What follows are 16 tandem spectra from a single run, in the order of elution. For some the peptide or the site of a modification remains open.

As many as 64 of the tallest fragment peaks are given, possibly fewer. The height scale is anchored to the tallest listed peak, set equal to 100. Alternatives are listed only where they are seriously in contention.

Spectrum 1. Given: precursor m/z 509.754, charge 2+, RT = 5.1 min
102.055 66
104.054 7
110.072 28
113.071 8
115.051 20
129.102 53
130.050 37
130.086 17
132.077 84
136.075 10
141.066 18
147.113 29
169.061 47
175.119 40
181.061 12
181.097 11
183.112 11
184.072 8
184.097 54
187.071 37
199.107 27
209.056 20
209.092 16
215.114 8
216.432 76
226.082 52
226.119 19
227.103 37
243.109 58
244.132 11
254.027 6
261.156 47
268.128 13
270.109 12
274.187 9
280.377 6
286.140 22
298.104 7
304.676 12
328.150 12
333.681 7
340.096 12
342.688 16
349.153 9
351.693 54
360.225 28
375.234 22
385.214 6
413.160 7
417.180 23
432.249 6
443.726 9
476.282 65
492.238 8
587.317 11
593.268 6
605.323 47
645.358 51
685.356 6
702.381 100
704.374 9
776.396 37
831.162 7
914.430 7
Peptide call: NQMGK(succ)VNK, 0.90
Peak labels:
y1: 147.113
y2: 261.156
y3: 360.225
y5: 645.358
y6: 776.396
b2: 243.109
y1-H2O: 129.102
y1-NH3: 130.086
y2-NH3: 244.132
b2-NH3: 226.082
b4-H2O: 413.160
a2: 215.114
internal MGK(succ): 417.180
imm. M: 104.054

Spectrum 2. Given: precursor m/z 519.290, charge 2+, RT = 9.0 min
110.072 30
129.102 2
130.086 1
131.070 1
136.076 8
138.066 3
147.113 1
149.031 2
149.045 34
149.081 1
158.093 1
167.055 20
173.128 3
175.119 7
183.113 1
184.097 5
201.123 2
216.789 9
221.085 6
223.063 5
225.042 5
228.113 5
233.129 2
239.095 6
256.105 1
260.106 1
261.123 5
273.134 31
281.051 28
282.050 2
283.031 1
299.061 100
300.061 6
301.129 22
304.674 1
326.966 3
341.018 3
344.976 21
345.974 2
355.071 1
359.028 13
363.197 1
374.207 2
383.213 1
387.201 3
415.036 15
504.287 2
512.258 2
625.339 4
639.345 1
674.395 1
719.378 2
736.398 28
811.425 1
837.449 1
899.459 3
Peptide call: SLYGLGGSKR, 0.60
Peak labels:
y1: 175.119
y5: 504.287
y7: 674.395
y8: 837.449
b2: 201.123
y1-NH3: 158.093
b2-H2O: 183.113
a2: 173.128
imm. Y: 136.076
Probably co-isolated: HYPYISTR [z=2] - b2 301.129, y3 363.197, y5 639.345, y6 736.398, y7 899.459

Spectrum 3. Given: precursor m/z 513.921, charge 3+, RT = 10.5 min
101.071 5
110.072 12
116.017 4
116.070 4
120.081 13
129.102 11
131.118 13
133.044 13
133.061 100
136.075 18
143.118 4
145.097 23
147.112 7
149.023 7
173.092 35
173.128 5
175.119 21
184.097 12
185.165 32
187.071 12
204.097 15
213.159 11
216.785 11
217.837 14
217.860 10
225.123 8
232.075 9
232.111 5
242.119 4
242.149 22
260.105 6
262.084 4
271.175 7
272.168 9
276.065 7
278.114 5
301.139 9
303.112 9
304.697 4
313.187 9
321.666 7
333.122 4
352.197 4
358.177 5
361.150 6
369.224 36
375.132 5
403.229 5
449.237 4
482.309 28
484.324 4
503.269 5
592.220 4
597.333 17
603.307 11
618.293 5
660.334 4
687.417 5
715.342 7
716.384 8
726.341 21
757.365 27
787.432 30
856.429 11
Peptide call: K(succ)RPDEVPDAGPMK, 0.75
Peak labels:
y1: 147.112
y5: 503.269
y6: 618.293
y7: 715.342
y7^2: 358.177
b5: 726.341
y1-H2O: 129.102
y6-NH3^2: 301.139
Probably co-isolated: TAVC(cam)DIPPR [z=2] - b2 173.092, y1 175.119, y3 369.224, y4 482.309, y5 597.333, y6 757.365, y7 856.429

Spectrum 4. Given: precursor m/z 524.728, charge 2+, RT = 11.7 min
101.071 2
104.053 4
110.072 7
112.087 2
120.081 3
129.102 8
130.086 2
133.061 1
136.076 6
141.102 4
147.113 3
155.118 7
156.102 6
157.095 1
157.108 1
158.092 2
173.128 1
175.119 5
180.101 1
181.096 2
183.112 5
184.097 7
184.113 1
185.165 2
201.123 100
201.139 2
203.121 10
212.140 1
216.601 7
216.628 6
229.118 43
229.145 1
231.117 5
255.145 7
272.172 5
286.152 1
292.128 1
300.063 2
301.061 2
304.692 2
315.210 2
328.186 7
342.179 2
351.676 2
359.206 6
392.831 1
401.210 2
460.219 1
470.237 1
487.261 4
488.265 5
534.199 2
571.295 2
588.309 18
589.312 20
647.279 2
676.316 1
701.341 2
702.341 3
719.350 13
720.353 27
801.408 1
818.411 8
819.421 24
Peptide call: unassigned

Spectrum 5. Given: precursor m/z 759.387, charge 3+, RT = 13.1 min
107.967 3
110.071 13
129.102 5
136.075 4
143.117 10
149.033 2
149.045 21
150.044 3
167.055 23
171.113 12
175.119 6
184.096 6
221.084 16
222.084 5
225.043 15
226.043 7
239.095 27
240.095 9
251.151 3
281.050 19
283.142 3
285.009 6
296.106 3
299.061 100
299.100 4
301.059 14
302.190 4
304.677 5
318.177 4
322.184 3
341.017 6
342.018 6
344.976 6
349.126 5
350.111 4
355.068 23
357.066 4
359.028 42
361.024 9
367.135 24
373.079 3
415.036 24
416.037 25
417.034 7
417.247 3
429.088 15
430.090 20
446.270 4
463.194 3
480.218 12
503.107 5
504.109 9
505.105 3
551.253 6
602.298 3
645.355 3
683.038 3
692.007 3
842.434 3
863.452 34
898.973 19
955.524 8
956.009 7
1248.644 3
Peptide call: DNHLAPGQQTTLRIEGNQGAR, 0.90
Peak labels:
y1: 175.119
y6: 602.298
y16^2: 863.452
y17^2: 898.973
b3: 367.135
b4: 480.218
b5: 551.253
b3-H2O: 349.126
b3-NH3: 350.111
b4-NH3: 463.194
imm. H: 110.071

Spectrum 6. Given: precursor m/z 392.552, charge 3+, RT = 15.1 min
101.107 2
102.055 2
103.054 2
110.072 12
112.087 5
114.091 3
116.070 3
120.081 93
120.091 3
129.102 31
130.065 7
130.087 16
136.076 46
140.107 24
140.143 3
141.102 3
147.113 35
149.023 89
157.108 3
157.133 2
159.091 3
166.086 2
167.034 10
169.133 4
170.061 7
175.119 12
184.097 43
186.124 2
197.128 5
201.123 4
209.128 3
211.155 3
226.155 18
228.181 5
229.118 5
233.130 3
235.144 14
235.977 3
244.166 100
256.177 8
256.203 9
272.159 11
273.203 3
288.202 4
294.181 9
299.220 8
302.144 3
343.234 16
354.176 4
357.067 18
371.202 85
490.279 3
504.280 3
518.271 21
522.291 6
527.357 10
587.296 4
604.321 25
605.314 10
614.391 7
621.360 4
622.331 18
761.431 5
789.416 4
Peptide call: RVDFSK(succ)VPK, 0.98
Peak labels:
y1: 147.113
y2: 244.166
y3: 343.234
b2: 256.177
b3: 371.202
b4: 518.271
y1-H2O: 129.102
y1-NH3: 130.087
y2-H2O: 226.155
b2-NH3^2: 120.081
b3-NH3: 354.176
b5-H2O: 587.296
a2: 228.181
a4: 490.279
internal VP-CO: 169.133
internal VP: 197.128
imm. K: 101.107
imm. R-NH3: 112.087

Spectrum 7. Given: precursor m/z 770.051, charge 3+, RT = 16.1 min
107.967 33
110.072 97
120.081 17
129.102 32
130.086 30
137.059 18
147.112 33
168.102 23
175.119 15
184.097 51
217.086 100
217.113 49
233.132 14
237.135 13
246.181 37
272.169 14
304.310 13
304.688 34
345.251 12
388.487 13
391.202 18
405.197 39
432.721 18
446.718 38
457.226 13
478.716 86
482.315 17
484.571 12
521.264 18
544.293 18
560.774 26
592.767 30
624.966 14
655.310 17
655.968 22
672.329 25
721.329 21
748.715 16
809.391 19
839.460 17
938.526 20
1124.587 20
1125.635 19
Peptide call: RKEEEHM(ox)IDWVEK(succ)HVVK, 0.99
Peak labels:
y1: 147.112
y2: 246.181
y3: 345.251
y4: 482.315
y6: 839.460
y7: 938.526
b5: 672.329
b6: 809.391
b6^2: 405.197
b7^2: 478.716
b9^2: 592.767
y1-H2O: 129.102
y1-NH3: 130.086
b5-NH3: 655.310
p-CH4SO^3: 748.715
internal HV: 237.135
internal VEK(succ): 457.226
imm. H: 110.072

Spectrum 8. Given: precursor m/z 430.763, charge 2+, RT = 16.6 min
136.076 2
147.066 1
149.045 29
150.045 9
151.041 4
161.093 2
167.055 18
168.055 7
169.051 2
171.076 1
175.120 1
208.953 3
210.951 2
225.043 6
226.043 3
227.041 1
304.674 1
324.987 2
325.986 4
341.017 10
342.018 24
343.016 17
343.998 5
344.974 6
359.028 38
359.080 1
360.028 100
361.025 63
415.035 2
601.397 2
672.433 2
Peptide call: TSASIILR, 0.65
Peak labels:
y1: 175.120
y5: 601.397
y6: 672.433
b2-H2O: 171.076
a2: 161.093

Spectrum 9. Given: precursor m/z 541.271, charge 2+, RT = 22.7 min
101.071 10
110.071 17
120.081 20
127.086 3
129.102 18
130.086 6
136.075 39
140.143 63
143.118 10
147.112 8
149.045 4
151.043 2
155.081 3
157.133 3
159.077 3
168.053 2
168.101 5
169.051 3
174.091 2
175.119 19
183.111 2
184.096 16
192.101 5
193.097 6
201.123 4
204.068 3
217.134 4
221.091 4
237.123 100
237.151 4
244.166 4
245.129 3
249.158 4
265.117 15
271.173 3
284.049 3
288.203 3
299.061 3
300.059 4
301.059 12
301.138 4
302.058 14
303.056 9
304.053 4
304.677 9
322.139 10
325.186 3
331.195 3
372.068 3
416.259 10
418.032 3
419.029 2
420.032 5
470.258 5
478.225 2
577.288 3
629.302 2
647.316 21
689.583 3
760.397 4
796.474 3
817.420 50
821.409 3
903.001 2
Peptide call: none found

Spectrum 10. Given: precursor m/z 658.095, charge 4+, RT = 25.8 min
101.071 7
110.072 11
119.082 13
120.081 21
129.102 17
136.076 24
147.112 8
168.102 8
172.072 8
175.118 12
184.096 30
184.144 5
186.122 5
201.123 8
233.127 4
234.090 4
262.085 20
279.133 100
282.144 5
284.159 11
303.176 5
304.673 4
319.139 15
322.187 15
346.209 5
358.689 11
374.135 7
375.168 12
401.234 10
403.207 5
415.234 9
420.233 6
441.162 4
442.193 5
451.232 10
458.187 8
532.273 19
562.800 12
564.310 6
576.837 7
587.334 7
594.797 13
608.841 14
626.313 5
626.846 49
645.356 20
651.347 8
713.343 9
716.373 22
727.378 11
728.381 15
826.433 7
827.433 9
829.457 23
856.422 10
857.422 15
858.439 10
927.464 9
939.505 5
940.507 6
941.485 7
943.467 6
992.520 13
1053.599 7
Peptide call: none found

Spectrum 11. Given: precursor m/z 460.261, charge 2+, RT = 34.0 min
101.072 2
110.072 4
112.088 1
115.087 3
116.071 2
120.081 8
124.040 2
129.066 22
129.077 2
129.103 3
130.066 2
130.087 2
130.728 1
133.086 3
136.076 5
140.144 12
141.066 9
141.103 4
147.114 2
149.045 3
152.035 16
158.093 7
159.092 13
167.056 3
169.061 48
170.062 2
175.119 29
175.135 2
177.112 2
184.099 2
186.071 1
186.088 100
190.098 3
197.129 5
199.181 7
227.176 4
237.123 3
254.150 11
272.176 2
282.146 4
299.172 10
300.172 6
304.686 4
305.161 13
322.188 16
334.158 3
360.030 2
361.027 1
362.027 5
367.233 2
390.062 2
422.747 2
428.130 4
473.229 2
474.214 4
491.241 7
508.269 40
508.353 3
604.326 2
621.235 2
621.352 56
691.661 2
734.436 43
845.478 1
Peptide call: GQILWFR, 0.80
Peak labels:
y1: 175.119
y2: 322.188
y3: 508.269
y4: 621.352
y5: 734.436
b2: 186.088
b3: 299.172
y2-NH3: 305.161
y3-NH3: 491.241
y4-NH3: 604.326
b2-NH3: 169.061
b3-NH3: 282.146
a2: 158.093
internal IL-CO: 199.181
internal IL: 227.176
internal LW-CO: 272.176
internal LW: 300.172
internal WF: 334.158
imm. Q: 101.072
imm. R-NH3: 112.088
imm. F: 120.081
imm. W: 159.092
b2-NH3 M+1: 170.062

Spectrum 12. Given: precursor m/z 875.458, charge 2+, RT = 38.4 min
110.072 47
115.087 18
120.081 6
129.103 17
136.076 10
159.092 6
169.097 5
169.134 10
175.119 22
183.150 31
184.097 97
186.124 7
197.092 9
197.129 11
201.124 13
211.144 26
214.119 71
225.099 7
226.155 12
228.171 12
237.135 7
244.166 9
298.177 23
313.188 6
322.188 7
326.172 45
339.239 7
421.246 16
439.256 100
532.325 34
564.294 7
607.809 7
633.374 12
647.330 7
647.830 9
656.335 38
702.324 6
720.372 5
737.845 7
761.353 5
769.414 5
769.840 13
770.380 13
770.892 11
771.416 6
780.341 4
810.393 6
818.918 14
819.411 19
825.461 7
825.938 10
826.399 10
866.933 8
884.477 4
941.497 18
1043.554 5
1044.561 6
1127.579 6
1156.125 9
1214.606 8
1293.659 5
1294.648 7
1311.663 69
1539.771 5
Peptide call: no peptide assigned

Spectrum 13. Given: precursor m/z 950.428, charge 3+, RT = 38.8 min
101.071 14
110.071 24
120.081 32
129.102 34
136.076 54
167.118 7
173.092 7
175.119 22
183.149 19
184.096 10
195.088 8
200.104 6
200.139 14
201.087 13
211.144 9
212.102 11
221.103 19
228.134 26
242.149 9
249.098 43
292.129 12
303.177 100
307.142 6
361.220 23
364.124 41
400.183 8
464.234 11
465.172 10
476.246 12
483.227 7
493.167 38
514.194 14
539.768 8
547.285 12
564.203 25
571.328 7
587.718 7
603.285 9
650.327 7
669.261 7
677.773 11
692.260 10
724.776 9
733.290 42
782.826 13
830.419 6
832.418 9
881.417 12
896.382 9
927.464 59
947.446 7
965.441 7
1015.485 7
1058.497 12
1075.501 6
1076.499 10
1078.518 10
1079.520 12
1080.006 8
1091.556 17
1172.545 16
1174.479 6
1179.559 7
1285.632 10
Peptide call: no confident match

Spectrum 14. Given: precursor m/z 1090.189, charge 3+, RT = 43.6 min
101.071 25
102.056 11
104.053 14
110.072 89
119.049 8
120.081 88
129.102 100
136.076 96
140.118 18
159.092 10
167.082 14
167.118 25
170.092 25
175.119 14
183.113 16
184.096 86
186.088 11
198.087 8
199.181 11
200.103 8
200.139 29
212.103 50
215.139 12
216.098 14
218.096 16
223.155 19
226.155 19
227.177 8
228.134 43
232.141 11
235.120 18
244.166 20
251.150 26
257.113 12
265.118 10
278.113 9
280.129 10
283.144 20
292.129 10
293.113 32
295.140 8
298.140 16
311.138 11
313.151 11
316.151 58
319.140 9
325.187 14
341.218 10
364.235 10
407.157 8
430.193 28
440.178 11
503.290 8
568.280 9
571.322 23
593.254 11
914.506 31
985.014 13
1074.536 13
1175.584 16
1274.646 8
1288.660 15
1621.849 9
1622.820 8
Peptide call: SK(succ)NYEFMWNPHLGYILTC(cam)PSNLGTGLR, 0.90
Peak labels:
y1: 175.119
y5: 503.290
y9: 914.506
y10: 1074.536
y11: 1175.584
y12: 1288.660
y15: 1621.849
y18^2: 985.014
b2: 316.151
b3: 430.193
b4: 593.254
b2-H2O: 298.140
internal GTG-H2O: 198.087
internal GTG: 216.098
internal NYE: 407.157
internal YEF: 440.178
imm. E: 102.056
imm. M: 104.053
imm. H: 110.072
imm. F: 120.081
imm. Y: 136.076
imm. W: 159.092

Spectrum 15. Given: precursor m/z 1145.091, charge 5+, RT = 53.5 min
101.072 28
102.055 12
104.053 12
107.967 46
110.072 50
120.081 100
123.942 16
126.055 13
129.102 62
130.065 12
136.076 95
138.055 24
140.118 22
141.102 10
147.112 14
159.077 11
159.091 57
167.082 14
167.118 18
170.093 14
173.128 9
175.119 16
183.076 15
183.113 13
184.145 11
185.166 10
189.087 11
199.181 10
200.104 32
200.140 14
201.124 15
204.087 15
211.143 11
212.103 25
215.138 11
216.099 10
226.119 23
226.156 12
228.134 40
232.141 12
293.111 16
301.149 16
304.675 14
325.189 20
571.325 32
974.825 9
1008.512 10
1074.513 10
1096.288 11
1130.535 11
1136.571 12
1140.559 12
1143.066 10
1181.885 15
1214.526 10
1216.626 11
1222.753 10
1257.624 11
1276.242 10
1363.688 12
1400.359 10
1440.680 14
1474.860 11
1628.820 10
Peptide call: no peptide assigned

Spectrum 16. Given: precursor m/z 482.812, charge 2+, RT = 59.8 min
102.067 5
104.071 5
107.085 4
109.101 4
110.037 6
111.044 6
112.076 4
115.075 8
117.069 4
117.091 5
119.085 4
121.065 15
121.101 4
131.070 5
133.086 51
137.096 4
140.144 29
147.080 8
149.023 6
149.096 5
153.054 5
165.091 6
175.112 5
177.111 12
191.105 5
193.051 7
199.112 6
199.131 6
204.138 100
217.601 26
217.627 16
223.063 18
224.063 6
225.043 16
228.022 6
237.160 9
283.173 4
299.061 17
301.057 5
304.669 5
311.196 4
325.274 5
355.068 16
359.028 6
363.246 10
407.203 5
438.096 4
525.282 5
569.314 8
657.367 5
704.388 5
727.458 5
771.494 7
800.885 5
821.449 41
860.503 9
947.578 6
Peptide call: unknown

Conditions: The sample derives from Mus musculus. The study asks how lysine succinylation of brain proteins changes after intracerebral hemorrhage in mice. Hemorrhage was induced by collagenase injection into the left striatum, with saline-injected sham controls. Brain tissue was taken 3 days later for label-free quantitative succinylproteomics, with three biological replicates per group. Brain tissue lysed in urea buffer with nicotinamide and trichostatin A, trypsin-digested, succinyllysine peptides enriched with antibody beads, C18 ZipTip desalting; EASY-nLC 1200 reverse-phase gradient, Q Exactive HF(-X) data-dependent HCD, label-free quantification. The sample: strain: C57BL/6; material: brain tissue; treatment: sham (saline injection); time: 3 days after surgery; extract: succinyllysine-enriched peptides. The peptides result from digestion with trypsin. Instrument and fragmentation method: Q Exactive HF, HCD.